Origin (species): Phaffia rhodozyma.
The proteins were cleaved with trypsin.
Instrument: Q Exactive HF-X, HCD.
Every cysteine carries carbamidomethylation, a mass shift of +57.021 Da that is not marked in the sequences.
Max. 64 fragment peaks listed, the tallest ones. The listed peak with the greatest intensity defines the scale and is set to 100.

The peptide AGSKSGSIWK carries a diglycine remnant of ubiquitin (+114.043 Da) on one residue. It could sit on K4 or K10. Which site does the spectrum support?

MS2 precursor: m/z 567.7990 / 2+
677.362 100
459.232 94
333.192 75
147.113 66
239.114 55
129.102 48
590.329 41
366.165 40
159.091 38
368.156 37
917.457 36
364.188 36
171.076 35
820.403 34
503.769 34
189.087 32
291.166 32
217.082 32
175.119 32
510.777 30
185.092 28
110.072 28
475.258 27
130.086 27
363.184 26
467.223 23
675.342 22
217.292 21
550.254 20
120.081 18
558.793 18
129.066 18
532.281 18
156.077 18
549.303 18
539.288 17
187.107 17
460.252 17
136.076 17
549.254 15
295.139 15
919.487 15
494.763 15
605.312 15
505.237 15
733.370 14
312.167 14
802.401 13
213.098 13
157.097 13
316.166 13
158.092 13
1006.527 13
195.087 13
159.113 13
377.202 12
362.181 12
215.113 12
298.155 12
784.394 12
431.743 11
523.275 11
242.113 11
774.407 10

Fits K4, not K10: y1 at 147.113, y2 at 333.192 and y6 at 677.362. The modification is on K4: AGSK(gg)SGSIWK.

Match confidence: 0.99
What each peak is: 147.113 (y1 +K), 333.192 (y2 +W), 590.329 (y5 +GSI), 677.362 (y6 +S), 460.252 (y7++ +K(gg)), 1006.527 (y8 +S), 503.769 (y8++), 532.281 (y9++ +G), 129.066 (b2 +AG), 802.401 (b8), 129.102 (y1-H2O), 130.086 (y1-NH3), 316.166 (y2-NH3), 494.763 (y8-H2O++), 523.275 (y9-H2O++), 784.394 (b8-H2O), 774.407 (a8), 558.793 (parent-H2O++), 159.091 (imm(W))